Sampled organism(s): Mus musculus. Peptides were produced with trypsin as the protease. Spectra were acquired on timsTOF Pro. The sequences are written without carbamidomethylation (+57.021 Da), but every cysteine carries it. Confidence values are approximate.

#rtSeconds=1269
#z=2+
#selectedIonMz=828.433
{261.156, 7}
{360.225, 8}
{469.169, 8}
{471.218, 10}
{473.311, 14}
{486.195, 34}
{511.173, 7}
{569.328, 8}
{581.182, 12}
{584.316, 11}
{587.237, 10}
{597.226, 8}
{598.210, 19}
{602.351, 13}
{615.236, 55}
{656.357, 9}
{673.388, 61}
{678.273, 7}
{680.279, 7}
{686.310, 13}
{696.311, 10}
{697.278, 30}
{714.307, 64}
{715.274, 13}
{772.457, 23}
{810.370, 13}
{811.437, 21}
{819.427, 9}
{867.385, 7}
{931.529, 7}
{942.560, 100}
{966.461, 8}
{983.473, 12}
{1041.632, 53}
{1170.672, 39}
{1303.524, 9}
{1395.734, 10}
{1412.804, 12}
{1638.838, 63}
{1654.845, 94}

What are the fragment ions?
- y2+, 261.16
- y3+, 360.23
- y4+, 473.31
- y5+, 602.35
- y6+, 673.39
- y7+, 772.46
- y9+, 942.56
- y10+, 1041.63
- y11+, 1170.67
- b4+, 486.20
- b5+, 615.24
- b6+, 714.31
- b9+, 983.47
- y6-NH3+, 656.36
- b4-NH3+, 469.17
- b5-H2O+, 597.23
- b5-NH3+, 598.21
- b6-NH3+, 697.28
- b7-NH3+, 810.37
- b8-NH3+, 867.39
- b9-NH3+, 966.46
- a6+, 686.31
- prec-H2O++, 819.43
- internal-NQEV, 471.22

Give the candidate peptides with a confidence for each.
NENQEVIGVAELVNK
Reliability: near certain

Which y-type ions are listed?
y2, y3, y4, y5, y6, y7, y9, y10 and y11.

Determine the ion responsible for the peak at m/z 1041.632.
Peak at m/z 1041.632, assigned y10+: the last 10 residues (VIGVAELVNK), charge 1+.

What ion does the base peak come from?
The ion observed at m/z 942.560 is y9+. It represents the last 9 residues (IGVAELVNK), charge 1+.

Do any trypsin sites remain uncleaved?
None.